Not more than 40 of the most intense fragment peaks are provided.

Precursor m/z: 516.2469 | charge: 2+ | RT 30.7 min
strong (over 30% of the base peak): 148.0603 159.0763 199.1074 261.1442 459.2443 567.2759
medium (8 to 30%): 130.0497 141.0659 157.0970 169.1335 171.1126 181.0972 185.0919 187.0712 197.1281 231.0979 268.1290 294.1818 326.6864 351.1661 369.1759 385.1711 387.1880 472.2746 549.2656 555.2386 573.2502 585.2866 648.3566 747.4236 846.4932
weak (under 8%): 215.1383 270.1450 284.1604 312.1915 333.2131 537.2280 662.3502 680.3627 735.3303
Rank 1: EGVQEDILE
How sure: 0.45
Close rivals: something unlisted 0.55
Observed mass: 1030.479 Da
What each peak is:
y1-H2O 130.0497
y1 148.0603
a2 159.0763
b2 187.0712
y2 261.1442
b3-H2O 268.1290

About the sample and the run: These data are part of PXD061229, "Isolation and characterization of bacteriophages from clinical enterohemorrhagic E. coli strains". Eight temperate bacteriophages isolated from clinical enterohemorrhagic E. coli isolates were characterized by genome sequencing, electron microscopy and receptor identification. Proteomics of CsCl-purified phage particles confirmed which predicted phage proteins are present in the virions. Each run is one purified phage. The sample: organism: Escherichia phage; strain: phi419; material: CsCl-purified phage particles; shiga toxin gene: stx2a present. Digestion enzyme: trypsin. For these measurements the instrument was Orbitrap Fusion Lumos and fragmentation was done by HCD.